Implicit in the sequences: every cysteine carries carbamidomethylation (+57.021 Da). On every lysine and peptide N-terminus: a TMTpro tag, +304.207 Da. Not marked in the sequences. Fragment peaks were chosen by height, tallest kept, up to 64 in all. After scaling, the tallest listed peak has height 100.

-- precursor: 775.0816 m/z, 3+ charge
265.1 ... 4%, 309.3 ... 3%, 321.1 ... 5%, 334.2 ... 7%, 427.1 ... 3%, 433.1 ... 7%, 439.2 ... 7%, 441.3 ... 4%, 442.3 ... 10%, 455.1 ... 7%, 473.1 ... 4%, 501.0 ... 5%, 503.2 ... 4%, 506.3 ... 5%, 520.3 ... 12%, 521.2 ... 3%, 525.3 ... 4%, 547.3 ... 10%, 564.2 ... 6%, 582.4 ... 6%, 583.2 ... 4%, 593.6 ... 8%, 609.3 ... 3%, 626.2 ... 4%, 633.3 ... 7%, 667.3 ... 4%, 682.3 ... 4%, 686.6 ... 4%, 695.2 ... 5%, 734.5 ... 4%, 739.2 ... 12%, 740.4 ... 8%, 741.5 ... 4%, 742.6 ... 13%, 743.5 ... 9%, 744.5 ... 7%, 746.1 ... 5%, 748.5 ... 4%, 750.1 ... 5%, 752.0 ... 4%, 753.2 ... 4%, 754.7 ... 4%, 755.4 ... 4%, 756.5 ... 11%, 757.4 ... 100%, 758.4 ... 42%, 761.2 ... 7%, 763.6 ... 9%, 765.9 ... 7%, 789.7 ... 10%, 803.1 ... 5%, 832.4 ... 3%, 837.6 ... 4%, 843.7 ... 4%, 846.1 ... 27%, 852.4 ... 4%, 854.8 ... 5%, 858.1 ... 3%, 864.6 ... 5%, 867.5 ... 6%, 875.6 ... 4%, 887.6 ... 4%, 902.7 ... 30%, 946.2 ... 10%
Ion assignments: 757.4 (b4-NH3); 758.4 (b4-NH3 M+1); 902.7 (b13++); 846.1 (b12++); 520.3 (y4); 756.5 (b4-H2O); 946.2 (b14++); 789.7 (b11++); 593.6 (b8++); 633.3 (y5); 433.1 (y3); 887.6 (b5); 521.2 (y4 M+1)
Proposed peptides:
#1 LLNEIIADFDEIISEER, 0.90
Modified residues: only the fixed ones
Precursor mass error: -2.1 ppm
Intensity explained: 50%
Bonds covered: 6 of 16
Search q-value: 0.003
Protein: Adenylate cyclase type 6 (ADCY6, O43306)
Observed mass: 2322.223 Da

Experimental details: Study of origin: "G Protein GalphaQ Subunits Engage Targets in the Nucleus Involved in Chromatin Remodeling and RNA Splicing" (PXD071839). Biological source: Homo sapiens. Recorded for this sample: strain: HEK293A; material: cells; extract: streptavidin pulldown of biotinylated proteins; multiplexed conditions: Galphaq(Q209L)-TurboID, Galphaq(wild type)-TurboID, TurboID-CaaX control. The enzyme used for digestion was trypsin. The peptide ions were fragmented by CID; the mass spectrometer was Orbitrap Fusion. Low-resolution MS/MS; allow 0.5 m/z on fragment masses.